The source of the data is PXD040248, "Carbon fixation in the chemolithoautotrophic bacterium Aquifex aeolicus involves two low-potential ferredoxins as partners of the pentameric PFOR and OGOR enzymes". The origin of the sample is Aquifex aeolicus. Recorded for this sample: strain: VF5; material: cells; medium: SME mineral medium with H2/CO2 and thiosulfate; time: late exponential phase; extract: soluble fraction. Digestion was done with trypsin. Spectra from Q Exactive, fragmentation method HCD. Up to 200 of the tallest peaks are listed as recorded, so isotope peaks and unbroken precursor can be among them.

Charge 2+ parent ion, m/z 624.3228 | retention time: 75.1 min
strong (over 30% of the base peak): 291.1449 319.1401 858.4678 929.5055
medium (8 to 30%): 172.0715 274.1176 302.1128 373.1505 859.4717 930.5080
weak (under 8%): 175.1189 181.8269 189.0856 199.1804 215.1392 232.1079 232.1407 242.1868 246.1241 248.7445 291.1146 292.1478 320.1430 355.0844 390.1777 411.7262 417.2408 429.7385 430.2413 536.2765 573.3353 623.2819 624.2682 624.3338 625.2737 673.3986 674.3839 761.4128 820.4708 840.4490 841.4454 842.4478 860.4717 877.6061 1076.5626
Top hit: (+57.02)-NFAPSTGVIER - moderate
Observed mass: 1246.631 Da
Peak annotations: 172.07 [b1], 175.12 [y1], 189.09 [ST internal], 291.14 [a2], 292.15 [a2 iso1], 302.11 [b2-NH3], 319.14 [b2], 320.14 [b2 iso1], 373.15 [b3-NH3], 390.18 [b3], 417.24 [y3], 429.74 [y8(2+)], 430.24 [y8(2+) iso1], 573.34 [y5], 674.38 [y6], 761.41 [y7], 840.45 [y8-H2O], 841.45 [y8-NH3], 842.45 [y8-NH3 iso1], 858.47 [y8], 859.47 [y8 iso1], 860.47 [y8 iso2], 929.51 [y9], 930.51 [y9 iso1]